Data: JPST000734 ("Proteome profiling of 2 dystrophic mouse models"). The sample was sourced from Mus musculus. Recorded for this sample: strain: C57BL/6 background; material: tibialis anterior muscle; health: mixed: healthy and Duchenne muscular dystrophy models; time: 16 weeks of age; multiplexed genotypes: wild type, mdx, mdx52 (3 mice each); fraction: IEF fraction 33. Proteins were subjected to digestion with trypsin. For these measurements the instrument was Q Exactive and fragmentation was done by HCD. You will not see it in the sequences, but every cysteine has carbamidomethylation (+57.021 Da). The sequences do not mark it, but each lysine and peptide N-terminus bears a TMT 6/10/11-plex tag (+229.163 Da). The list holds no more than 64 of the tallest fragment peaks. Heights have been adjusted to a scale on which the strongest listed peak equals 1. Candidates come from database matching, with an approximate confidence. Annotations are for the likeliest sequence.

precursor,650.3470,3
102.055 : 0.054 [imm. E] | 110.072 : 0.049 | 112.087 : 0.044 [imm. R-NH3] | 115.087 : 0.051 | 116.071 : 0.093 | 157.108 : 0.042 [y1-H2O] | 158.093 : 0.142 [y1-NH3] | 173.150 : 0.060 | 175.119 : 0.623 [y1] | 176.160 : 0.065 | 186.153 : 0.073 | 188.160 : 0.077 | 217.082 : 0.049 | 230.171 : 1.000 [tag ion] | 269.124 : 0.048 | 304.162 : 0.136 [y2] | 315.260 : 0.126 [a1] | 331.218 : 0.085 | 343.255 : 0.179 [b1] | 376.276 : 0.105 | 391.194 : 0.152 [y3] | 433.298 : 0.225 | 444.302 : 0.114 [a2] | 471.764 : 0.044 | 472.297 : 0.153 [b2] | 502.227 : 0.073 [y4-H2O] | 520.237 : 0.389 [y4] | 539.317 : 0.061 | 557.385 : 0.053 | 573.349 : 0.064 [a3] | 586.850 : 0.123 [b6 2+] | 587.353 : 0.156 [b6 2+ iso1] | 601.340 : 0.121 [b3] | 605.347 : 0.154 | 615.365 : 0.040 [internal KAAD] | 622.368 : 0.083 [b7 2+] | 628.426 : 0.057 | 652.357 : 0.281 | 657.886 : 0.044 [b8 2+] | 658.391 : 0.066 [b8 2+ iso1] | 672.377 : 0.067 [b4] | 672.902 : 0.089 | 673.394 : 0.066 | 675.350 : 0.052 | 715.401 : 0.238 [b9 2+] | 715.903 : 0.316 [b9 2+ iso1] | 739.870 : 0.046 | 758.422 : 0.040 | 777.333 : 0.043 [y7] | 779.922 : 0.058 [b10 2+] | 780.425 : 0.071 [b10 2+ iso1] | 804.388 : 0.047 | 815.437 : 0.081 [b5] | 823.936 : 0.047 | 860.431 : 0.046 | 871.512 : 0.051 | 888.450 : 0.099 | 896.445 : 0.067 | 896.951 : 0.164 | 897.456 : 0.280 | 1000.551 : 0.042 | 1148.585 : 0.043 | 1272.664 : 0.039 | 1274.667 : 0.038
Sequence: LEEAE[+14.0157]KAADESER
Reliability: 90%
PTMs: methylation on E5
Chemical formula: C76[13C]8H139N19[15N]2O31
Theoretical neutral mass: 1948.0155 Da
Precursor mass error: +1.9 ppm
Explained intensity: 62%
Residues the ladder does not order: none